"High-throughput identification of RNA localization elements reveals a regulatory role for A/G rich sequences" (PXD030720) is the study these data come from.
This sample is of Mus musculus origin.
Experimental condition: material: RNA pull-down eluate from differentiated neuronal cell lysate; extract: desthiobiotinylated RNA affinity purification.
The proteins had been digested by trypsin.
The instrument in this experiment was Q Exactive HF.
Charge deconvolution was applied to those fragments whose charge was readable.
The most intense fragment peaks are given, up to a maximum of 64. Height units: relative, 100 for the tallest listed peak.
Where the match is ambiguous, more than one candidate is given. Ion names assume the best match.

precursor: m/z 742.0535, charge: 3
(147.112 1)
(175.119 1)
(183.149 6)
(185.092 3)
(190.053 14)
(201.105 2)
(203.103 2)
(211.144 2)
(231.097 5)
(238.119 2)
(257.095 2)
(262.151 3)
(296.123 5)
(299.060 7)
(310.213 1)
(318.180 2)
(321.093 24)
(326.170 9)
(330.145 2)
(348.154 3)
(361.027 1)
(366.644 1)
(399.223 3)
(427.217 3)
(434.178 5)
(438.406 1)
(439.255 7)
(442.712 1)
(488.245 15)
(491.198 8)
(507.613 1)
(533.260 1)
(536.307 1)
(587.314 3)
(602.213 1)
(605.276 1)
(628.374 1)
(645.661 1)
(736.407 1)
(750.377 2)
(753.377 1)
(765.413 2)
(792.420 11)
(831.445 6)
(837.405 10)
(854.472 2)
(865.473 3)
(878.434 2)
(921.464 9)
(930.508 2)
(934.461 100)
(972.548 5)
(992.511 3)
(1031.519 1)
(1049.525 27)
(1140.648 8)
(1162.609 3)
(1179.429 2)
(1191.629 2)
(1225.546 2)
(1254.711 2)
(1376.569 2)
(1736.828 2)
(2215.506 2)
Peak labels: 175.119 y_1, 262.151 y_2, 488.245 y_4, 587.314 y_5, 750.377 y_6, 837.405 y_7, 934.461 y_8, 427.217 b_4, 865.473 b_8, 1191.629 b_12, 296.123 b_3-H2O, 399.223 a_4, 183.149 int PI-CO, 185.092 int SP, 211.144 int PI, 326.170 int PID, 330.145 int PSY-H2O, 348.154 int PSY, 439.255 int IPID, 536.307 int PIPID
Match: ESPIPIDIPSAAVPSYVPESR
Match probability: 0.99
Molecular formula: C100H158N24O33
Matched intensity: 51%
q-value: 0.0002
Protein match: Roquin-1 (Rc3h1, Q4VGL6)
Residues: 688-708
Species: Mus musculus
Neutral mass: 2223.139 Da